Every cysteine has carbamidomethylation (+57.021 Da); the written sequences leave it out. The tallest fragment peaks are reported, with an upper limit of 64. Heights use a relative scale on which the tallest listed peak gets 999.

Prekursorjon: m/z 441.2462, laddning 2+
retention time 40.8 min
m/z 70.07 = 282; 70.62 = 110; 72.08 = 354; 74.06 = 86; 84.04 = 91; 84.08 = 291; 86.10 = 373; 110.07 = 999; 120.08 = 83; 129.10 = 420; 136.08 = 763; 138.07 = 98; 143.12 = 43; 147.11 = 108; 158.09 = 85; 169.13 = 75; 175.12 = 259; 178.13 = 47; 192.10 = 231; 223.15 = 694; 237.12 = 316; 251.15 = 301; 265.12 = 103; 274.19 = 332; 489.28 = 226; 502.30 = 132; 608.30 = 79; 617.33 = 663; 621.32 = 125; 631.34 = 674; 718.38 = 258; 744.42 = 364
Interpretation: HIEVEVR
Confidence: almost certain
Calculated monoisotopic mass: 880.4767 Da | Backbone bonds with an ion: 5 of 6 | Protein: Nucleolar protein 11 (NOL11, Q9H8H0) | Measured neutral mass: 880.478 Da
Fragment ions:
m/z 70.07 = 282 = unknown; 70.62 = 110 = unknown; 72.08 = 354 = imm(V); 74.06 = 86 = unknown; 84.04 = 91 = imm(E-H2O); 84.08 = 291 = unknown; 86.10 = 373 = imm(L/I); 110.07 = 999 = imm(H); 120.08 = 83 = unknown; 129.10 = 420 = unknown; 136.08 = 763 = unknown; 138.07 = 98 = unknown; 143.12 = 43 = unknown; 147.11 = 108 = unknown; 158.09 = 85 = y1-NH3; 169.13 = 75 = unknown; 175.12 = 259 = y1; 178.13 = 47 = unknown; 192.10 = 231 = unknown; 223.15 = 694 = a2; 237.12 = 316 = unknown; 251.15 = 301 = b2; 265.12 = 103 = unknown; 274.19 = 332 = y2; 489.28 = 226 = unknown; 502.30 = 132 = y4; 608.30 = 79 = b5; 617.33 = 663 = unknown; 621.32 = 125 = unknown; 631.34 = 674 = y5; 718.38 = 258 = unknown; 744.42 = 364 = y6

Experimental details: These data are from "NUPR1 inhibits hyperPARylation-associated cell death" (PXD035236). The sample material stems from Homo sapiens. Conditions of this sample: strain: MiaPaCa-2; material: cell lysate immunoprecipitate; genotype: Flag-NUPR1 overexpression; treatment: control (complete DMEM); time: 24 h; extract: anti-Flag immunoprecipitation. Digest: trypsin. Spectra were recorded on Q Exactive Plus using HCD fragmentation.